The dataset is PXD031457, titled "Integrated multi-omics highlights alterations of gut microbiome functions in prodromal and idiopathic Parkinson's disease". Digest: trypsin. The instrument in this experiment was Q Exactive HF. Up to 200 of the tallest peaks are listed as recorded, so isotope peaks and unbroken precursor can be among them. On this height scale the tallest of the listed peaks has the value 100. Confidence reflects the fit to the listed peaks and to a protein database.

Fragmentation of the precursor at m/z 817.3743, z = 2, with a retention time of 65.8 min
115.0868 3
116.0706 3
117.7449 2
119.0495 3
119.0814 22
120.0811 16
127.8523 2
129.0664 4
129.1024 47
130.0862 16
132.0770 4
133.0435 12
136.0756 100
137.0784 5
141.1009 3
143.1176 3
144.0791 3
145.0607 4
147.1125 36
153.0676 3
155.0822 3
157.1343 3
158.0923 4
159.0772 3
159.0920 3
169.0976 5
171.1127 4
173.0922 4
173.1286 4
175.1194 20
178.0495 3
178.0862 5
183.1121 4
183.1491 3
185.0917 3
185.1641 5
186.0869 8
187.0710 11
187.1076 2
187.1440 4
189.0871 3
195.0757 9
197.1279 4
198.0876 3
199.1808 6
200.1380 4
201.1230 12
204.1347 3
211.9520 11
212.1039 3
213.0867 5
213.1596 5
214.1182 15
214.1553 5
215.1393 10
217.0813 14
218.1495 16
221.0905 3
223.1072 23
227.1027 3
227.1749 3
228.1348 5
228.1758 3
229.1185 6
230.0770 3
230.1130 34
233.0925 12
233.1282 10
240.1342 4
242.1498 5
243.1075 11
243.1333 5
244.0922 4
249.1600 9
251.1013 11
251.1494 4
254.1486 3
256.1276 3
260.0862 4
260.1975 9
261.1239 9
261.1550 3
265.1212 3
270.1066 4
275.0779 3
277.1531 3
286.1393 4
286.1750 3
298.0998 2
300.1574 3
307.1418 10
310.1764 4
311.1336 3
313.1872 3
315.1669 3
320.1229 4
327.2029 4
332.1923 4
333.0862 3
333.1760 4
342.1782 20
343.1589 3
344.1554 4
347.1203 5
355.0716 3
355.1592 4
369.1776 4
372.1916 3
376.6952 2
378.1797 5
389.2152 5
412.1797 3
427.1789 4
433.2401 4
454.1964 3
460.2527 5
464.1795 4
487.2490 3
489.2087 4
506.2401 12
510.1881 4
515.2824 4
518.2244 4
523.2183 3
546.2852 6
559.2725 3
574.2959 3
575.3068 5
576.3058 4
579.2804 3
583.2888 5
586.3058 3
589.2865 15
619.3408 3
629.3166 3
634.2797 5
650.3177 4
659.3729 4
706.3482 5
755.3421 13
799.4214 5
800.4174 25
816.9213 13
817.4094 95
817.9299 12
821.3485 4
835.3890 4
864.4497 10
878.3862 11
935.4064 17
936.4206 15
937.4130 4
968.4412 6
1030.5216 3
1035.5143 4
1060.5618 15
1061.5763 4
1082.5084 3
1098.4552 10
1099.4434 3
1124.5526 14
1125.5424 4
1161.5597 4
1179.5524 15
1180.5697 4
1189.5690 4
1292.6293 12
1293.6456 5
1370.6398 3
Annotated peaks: y1 +K at 147.1125, y2 +A at 218.1495, y3 +D at 333.1760, y5 +M(+15.99)V at 579.2804, y6 +A at 650.3177, y8 +TL at 864.4497, y10 +PY at 1124.5526, b2 +YS at 251.1013, b5 +SGD at 510.1881, y1-18 at 129.1024, y1-17 at 130.0862, y2-18 at 200.1380, y2-17 at 201.1230, y3-18 at 315.1669, y5-64 at 515.2824, y10-64 at 1060.5618, b2-18 at 233.0925, b3-18 at 320.1229, a2 at 223.1072, internal-SGD at 260.0862, internal-GDP at 270.1066, internal-VDA at 286.1393, internal-TLA at 286.1750, internal-SSGD at 347.1203, immonium Y at 136.0756, immonium Y isotope at 137.0784
Candidate: YSSGDPYTLAM(+15.99)VDAK, 99%
Chemical formula: C71H108N16O26S | Precursor error: -0.1 ppm | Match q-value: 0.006 | Precursor neutral mass: 1632.734 Da | Residues whose order the peaks leave open: Y1-S2, S3-D5, P6-Y7, T8-L9, M11-V12